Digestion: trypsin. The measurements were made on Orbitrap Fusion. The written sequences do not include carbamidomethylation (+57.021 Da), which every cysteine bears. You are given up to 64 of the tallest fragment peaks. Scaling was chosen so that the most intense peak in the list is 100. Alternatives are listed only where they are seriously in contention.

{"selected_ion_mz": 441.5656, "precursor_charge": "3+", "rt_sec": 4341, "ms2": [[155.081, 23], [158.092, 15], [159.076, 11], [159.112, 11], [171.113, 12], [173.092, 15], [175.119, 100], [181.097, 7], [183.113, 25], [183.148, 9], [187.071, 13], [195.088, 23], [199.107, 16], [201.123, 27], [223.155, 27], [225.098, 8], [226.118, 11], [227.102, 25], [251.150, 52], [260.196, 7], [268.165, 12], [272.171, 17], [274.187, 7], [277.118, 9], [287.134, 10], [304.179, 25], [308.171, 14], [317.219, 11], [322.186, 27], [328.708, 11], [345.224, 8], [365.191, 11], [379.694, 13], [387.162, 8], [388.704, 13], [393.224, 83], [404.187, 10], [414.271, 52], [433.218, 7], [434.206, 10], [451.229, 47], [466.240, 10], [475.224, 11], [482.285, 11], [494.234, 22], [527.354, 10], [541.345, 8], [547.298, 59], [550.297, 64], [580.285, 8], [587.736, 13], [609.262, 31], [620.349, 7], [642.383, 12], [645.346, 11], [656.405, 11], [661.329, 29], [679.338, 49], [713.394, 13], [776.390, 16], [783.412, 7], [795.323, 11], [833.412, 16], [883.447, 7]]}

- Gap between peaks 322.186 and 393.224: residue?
  The spacing comes out at 71.038. That corresponds to alanine (A), residue mass 71.037.

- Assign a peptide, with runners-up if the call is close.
  1) HLAAPGPEVFER (confident, 99%)

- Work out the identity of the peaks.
  155.081,PG internal
158.092,y1-NH3
175.119,y1
199.107,PE-CO internal
223.155,a2
226.118,y3^2+
227.102,PE internal
251.150,b2
277.118,FE internal
287.134,y2-NH3
304.179,b3-H2O
322.186,b3
379.694,y6-H2O^2+
393.224,b4
433.218,y3-H2O
434.206,y3-NH3
451.229,y3
547.298,b6
550.297,y4
661.329,y5-H2O
679.338,y5
776.390,y6
833.412,y7